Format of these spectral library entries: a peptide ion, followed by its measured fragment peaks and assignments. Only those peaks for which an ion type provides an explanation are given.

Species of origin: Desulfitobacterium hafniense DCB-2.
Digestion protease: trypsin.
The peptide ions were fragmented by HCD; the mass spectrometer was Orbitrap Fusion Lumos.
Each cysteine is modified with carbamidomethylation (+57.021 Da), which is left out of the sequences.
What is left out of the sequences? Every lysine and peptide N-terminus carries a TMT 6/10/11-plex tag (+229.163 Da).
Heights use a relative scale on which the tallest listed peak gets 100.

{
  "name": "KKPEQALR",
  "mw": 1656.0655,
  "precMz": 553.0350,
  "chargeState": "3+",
  "ms2": {"713.404": [22, "y6"],"685.954": [28, "b6^2 M+1"],"685.452": [24, "b6^2"],"649.933": [27, "b5^2"],"587.437": [12, "b1"],"585.903": [19, "b4^2"],"547.363": [25, "p-17^3"],"535.837": [7, "y7^2"],"487.305": [27, "y4"],"472.854": [14, "b2^2"],"359.245": [5, "y3"],"288.207": [5, "y2"],"271.180": [5, "y2-17"],"230.173": [62, "whole tag"],"175.121": [100, "y1"],"158.095": [12, "y1-17"]}
}
Match confidence: 99%

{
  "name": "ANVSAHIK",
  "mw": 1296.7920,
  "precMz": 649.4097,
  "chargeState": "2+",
  "ms2": {"997.612": [6, "y7"],"809.454": [16, "b6"],"784.495": [7, "y5"],"672.396": [16, "b5"],"654.379": [5, "b5-18"],"626.425": [13, "y3"],"601.358": [13, "b4"],"573.361": [5, "a4"],"514.325": [12, "b3"],"489.365": [17, "y2"],"486.330": [6, "a3"],"415.255": [19, "b2"],"376.280": [45, "y1"],"301.210": [11, "b1"],"296.139": [5, "int(SAH)"],"273.215": [11, "a1"],"230.172": [100, "whole tag"],"110.072": [22, "immonium H"]}
}
Match confidence: 99%